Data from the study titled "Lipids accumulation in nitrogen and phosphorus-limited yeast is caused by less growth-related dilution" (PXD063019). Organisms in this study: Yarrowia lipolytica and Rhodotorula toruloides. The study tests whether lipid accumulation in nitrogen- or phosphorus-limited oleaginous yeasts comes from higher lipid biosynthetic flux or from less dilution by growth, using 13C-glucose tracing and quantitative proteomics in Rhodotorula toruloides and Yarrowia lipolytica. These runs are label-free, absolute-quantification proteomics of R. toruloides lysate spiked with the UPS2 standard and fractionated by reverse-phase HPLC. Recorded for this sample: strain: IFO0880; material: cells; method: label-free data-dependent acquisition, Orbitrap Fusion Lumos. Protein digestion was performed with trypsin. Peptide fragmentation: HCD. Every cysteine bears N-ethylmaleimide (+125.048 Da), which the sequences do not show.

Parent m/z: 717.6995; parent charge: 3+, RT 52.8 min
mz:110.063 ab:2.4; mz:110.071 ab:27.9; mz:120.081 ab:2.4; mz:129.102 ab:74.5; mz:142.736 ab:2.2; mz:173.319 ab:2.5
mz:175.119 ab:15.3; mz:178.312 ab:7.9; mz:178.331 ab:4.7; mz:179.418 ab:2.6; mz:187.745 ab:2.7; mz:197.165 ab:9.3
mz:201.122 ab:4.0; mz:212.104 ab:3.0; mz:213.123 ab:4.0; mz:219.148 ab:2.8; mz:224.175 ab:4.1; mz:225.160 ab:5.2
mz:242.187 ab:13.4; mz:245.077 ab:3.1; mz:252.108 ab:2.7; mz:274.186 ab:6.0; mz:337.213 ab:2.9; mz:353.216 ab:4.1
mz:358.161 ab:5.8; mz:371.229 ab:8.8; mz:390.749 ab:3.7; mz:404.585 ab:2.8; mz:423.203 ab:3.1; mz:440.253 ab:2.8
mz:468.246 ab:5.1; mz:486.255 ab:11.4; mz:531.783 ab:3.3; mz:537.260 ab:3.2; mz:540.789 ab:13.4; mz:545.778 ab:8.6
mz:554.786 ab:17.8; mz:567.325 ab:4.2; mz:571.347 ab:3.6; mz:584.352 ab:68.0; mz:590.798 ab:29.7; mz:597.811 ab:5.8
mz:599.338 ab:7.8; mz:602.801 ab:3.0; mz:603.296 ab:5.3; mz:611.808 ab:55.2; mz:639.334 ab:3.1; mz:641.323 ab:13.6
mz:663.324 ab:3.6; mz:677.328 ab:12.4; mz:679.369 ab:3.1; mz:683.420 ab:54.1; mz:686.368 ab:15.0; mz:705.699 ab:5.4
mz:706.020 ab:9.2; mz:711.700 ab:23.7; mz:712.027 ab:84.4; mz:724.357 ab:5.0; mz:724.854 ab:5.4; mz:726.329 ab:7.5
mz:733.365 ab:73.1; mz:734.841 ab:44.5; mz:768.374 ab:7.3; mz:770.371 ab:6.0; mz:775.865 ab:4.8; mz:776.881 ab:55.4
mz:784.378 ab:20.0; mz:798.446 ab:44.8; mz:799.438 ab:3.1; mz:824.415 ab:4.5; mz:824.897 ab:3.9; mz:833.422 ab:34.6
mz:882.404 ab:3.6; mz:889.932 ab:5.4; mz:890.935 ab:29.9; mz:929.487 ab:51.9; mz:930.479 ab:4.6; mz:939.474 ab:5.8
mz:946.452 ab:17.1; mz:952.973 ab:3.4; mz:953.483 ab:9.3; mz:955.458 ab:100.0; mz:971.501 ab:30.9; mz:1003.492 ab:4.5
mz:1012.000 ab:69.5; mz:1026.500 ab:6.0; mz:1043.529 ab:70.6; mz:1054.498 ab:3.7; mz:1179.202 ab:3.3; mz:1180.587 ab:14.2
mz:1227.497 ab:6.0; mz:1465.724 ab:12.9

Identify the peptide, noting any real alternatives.
KLEDLSPSTHNMDVPNVVR - secure

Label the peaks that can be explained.
imm. H: 110.071
y1: 175.119
int. LS: 201.122
int. PN: 212.104
b2-18: 224.175
b2-17: 225.160
b2: 242.187
int. ED: 245.077
int. HN: 252.108
y2: 274.186
b3-18: 353.216
int. LED: 358.161
b3: 371.229
b4-18: 468.246
b4: 486.255
b10-18^2+: 545.778
b10^2+: 554.786
y5-17: 567.325
a5: 571.347
y5: 584.352
y10^2+: 590.798
b5: 599.338
b11-18^2+: 602.801
b11-17^2+: 603.296
b11^2+: 611.808
y11^2+: 641.323
b12^2+: 677.328
y6: 683.420
b6: 686.368
precursor-18^3+: 711.700
precursor-17^3+: 712.027
y13-18^2+: 724.357
y13-17^2+: 724.854
b13-17^2+: 726.329
y13^2+: 733.365
b13^2+: 734.841
y14-17^2+: 768.374
b14-17^2+: 775.865
y14^2+: 776.881
b14^2+: 784.378
y7: 798.446
y15-18^2+: 824.415
y15^2+: 833.422
y16^2+: 890.935
y8: 929.487
y17-18^2+: 946.452
y17^2+: 955.458
b9: 971.501
y18-17^2+: 1003.492
y18^2+: 1012.000
y9-17: 1026.500
y9: 1043.529
y10: 1180.587
y13: 1465.724